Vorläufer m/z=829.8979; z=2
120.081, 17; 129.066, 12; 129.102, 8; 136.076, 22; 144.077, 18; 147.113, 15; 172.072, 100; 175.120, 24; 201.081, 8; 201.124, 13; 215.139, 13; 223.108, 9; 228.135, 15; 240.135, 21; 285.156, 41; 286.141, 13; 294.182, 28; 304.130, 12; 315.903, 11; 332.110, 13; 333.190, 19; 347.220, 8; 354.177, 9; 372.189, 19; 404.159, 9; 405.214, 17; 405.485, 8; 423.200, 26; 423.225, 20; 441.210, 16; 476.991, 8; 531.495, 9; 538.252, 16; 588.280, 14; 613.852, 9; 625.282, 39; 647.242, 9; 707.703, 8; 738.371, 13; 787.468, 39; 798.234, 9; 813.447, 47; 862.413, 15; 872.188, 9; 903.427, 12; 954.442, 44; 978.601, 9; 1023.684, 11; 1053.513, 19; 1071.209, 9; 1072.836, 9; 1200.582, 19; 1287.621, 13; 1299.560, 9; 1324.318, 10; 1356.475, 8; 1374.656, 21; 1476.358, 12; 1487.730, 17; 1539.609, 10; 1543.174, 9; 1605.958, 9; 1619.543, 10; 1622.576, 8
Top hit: [+43.0058]-QISSFVSEISDEFK
P(correct): 99%
Molecular formula: C73H111N17O27 | Monoisotopic mass: 1657.7835 Da | Precursor mass error: -1.4 ppm | Backbone bonds with an ion: 12 of 13 | Source protein: Coatomer subunit gamma-2 (COPG2, Q9UBF2) | Residues: 363-376 | Residues whose order the peaks leave open: S7-E8
Fragment assignments:
* 120.081 = imm(F)
* 129.102 = y1-H2O+
* 144.077 = a1+
* 147.113 = y1+
* 172.072 = b1+
* 201.124 = IS internal
* 285.156 = b2+
* 294.182 = y2+
* 332.110 = SDE internal
* 354.177 = b3-H2O+
* 372.189 = b3+
* 405.214 = y3-H2O+
* 423.225 = y3+
* 441.210 = b4-H2O+
* 538.252 = y4+
* 588.280 = b5-H2O+
* 625.282 = y5+
* 738.371 = y6+
* 903.427 = b8-H2O+
* 954.442 = y8+
* 1053.513 = y9+
* 1200.582 = y10+
* 1287.621 = y11+
* 1374.656 = y12+
* 1487.730 = y13+

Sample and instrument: The sample under study is from Homo sapiens. Sample conditions: clinical group: histologically normal; time: adult; material: CD4+ T cells; extract: basic reversed-phase peptide fractionation; method: basic reversed-phase fractionation, LTQ Orbitrap Elite; fraction: 08. Digestion was done with trypsin. Fragmentation: HCD.